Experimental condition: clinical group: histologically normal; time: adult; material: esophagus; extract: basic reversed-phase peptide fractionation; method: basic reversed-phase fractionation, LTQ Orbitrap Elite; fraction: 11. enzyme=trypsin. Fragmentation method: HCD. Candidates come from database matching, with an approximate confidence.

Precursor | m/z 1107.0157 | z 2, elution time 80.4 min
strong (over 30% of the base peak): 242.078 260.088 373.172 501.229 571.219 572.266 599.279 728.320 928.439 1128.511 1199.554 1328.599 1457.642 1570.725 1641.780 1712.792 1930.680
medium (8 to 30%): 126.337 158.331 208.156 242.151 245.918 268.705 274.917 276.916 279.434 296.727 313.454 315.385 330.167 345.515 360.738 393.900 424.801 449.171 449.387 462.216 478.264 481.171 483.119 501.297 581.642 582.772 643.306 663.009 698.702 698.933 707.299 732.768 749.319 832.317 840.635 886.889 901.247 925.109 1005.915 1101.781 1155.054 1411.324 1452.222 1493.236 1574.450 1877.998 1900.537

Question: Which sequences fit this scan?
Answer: (carb)-SELQAALEEAEASLEHEEGK [0.99]

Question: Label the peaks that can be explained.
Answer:
242.078,b2-H2O
242.151,int. LQ
260.088,b2
330.167,int. SLE
373.172,b3
462.216,y4
501.229,b4
572.266,b5
599.279,y5
643.306,b6
728.320,y6
928.439,y8
1128.511,y10
1199.554,y11
1328.599,y12
1457.642,y13
1570.725,y14
1641.780,y15
1712.792,y16

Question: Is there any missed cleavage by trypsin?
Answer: Zero missed sites.

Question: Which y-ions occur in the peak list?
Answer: y4, y5, y6, y8, y10, y11, y12, y13, y14, y15 and y16.